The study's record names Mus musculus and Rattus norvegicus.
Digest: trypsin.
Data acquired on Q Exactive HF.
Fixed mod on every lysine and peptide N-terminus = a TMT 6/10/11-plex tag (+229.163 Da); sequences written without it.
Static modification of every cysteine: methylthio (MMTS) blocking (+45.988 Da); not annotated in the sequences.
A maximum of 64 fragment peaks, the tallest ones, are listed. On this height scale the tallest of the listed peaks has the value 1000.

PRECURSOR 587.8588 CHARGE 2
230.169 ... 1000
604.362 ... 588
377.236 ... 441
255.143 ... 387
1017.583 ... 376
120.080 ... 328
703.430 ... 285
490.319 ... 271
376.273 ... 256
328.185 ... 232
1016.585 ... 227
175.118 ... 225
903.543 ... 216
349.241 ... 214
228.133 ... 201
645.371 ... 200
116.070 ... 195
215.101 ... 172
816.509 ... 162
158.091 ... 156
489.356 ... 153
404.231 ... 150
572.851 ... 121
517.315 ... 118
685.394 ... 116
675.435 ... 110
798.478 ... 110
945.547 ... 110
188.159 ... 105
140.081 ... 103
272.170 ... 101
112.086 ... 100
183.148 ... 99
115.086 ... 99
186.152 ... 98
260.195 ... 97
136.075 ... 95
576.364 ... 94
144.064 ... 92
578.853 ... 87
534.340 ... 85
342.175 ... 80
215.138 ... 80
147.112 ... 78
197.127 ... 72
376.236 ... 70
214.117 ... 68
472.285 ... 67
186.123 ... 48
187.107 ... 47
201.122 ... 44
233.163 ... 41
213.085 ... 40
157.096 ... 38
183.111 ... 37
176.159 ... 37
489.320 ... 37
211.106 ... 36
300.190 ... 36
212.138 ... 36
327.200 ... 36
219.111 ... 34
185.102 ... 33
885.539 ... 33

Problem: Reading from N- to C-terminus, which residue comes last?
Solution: Residue: arginine (R).

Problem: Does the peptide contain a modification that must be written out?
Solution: Nope.

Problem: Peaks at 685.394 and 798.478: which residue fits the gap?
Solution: Between the peaks lies a gap of 113.084, matching leucine or isoleucine (L/I), for which the residue mass is 113.084.

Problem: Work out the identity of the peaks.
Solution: {"112.086": "R-NH3 immonium", "120.080": "F immonium", "158.091": "y(1)-NH3", "175.118": "y(1)", "183.111": "internal LS-H2O", "186.123": "internal NV-CO", "201.122": "internal LS", "214.117": "internal NV", "228.133": "y(4)-NH3++", "230.169": "intact tag", "255.143": "y(2)-NH3", "272.170": "y(2)", "300.190": "internal VLS", "327.200": "internal LNV", "342.175": "y(3)-NH3", "349.241": "a(1)", "377.236": "b(1)", "472.285": "y(4)", "490.319": "b(2)", "576.364": "a(3)", "578.853": "p-H2O++", "604.362": "b(3)", "675.435": "a(4)", "685.394": "y(6)", "703.430": "b(4)", "798.478": "y(7)", "816.509": "b(5)", "885.539": "b(6)-H2O", "903.543": "b(6)"}

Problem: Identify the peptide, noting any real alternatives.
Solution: FLNVLSPR
Probability: 0.99

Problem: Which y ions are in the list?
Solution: y1, y2, y4, y6 and y7.